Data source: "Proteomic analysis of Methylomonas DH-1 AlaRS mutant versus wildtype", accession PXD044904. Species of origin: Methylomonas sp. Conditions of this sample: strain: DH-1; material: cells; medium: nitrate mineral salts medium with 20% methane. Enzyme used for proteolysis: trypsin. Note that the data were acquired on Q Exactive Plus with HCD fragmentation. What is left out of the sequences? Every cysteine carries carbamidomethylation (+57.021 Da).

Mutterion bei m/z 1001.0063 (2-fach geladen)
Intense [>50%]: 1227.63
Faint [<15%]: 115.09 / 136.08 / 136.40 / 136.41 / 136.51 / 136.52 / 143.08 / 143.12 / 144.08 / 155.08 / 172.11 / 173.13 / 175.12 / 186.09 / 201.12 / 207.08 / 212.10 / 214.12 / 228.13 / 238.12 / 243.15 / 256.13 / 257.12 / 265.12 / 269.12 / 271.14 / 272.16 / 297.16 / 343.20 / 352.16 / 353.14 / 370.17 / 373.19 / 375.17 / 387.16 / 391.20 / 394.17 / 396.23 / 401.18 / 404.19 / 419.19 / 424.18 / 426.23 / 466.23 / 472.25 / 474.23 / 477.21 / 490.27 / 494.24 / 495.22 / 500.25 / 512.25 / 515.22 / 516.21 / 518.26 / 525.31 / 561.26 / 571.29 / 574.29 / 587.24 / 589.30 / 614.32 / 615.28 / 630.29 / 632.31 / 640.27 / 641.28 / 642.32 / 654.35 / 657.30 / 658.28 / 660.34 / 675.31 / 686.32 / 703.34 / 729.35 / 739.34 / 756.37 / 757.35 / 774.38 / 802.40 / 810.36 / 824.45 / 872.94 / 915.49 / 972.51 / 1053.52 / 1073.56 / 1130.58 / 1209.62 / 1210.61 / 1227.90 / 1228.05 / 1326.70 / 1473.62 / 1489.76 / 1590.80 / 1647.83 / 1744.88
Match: AANPGTYVPGTGIVEGINDR, 99%
Mods: none; Molecular formula: C86H137N25O30; Mass error: +0.9 ppm; Backbone bonds with an ion: 16 of 19; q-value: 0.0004; Observed mass: 1999.998 Da; Residues whose order the peaks leave open: G16-I17, N18-D19
Assigned peaks:
  175.12 y1 +R
  404.19 y3 +ND
  574.29 y5 +GI
  703.34 y6 +E
  802.40 y7 +V
  915.49 y8 +I
  972.51 y9 +G
  1073.56 y10 +T
  1130.58 y11 +G
  1227.63 y12 +P
  614.32 y12^2
  1326.70 y13 +V
  1489.76 y14 +Y
  1590.80 y15 +T
  1647.83 y16 +G
  1744.88 y17 +P
  872.94 y17^2
  143.08 b2 +AA
  257.12 b3 +N
  512.25 b6 +PGT
  675.31 b7 +Y
  774.38 b8 +V
  387.16 y3-NH3
  500.25 y4-NH3
  686.32 y6-NH3
  1209.62 y12-H2O
  1210.61 y12-NH3
  394.17 b5-NH3
  495.22 b6-NH3
  657.30 b7-H2O
  658.28 b7-NH3
  756.37 b8-H2O
  757.35 b8-NH3
  115.09 a2
  155.08 int(PG)
  186.09 int(AN)
  212.10 int(NP)
  228.13 int(IN)
  238.12 int(PGT-H2O)
  256.13 int(PGT)
  265.12 int(TY)
  269.12 int(NPG)
  370.17 int(NPGT)
  419.19 int(PGTY)
  426.23 int(PGTGI)
  518.26 int(PGTYV)
  525.31 int(PGTGIV)
  136.08 imm(Y)